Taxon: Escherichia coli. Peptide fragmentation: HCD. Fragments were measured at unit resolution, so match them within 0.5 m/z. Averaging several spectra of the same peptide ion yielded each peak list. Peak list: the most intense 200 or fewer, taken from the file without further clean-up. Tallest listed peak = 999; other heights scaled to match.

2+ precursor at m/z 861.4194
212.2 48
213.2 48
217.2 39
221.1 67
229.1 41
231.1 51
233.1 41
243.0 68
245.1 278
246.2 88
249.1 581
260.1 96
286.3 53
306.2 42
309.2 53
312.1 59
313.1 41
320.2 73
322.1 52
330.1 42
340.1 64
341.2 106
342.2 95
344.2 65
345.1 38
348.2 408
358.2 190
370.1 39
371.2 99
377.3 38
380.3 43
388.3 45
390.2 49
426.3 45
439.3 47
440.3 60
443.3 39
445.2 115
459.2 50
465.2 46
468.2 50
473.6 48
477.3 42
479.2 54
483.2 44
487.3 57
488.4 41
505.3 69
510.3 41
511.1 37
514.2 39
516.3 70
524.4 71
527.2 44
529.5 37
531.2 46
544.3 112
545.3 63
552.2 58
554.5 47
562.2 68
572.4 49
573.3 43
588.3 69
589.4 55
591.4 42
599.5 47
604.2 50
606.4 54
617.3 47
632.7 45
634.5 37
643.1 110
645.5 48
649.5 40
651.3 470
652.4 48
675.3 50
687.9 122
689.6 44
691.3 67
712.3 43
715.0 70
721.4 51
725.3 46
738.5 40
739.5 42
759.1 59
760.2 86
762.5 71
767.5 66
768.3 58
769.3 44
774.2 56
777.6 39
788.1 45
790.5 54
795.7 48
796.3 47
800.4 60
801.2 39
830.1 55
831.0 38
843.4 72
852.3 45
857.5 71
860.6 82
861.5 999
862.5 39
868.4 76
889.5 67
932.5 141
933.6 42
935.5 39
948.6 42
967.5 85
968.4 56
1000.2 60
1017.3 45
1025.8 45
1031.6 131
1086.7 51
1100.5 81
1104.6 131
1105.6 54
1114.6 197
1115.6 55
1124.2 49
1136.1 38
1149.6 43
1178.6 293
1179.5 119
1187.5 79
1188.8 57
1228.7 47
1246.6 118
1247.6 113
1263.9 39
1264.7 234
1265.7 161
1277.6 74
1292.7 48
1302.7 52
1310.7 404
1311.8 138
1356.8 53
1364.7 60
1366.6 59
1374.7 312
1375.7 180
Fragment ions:
mz,ion
341.2,y(3)+
440.3,y(4)+
932.5,y(8)+
1031.6,y(9)+
1178.6,y(10)+
1277.6,y(11)+
1374.7,y(12)+
687.9,y(12)++
249.1,b(2)+
348.2,b(3)+
445.2,b(4)+
544.3,b(5)+
790.5,b(7)+
231.1,b(2)-H2O+
330.1,b(3)-H2O+
527.2,b(5)-NH3+
1264.7,b(11)-H2O+
221.1,a(2)+
320.2,a(3)+
933.6,y(8)+ isotope
1179.5,y(10)+ isotope
1265.7,b(11)-H2O+ isotope
1375.7,y(12)+ isotope
Best candidate: Q(-17.03)HVPVFVTDEM(+15.99)VGHK - confident, 99%
Mods: cyclisation to pyroglutamate on Q1 and oxidation on M11
Molecular formula: C77H116N20O23S
Monoisotopic mass: 1720.8243 Da
Bonds covered: 8 of 14
Protein: Small ribosomal subunit protein uS19 (rpsS, P0A7U3)
Protein positions: 56-70
Protein's organism: Escherichia coli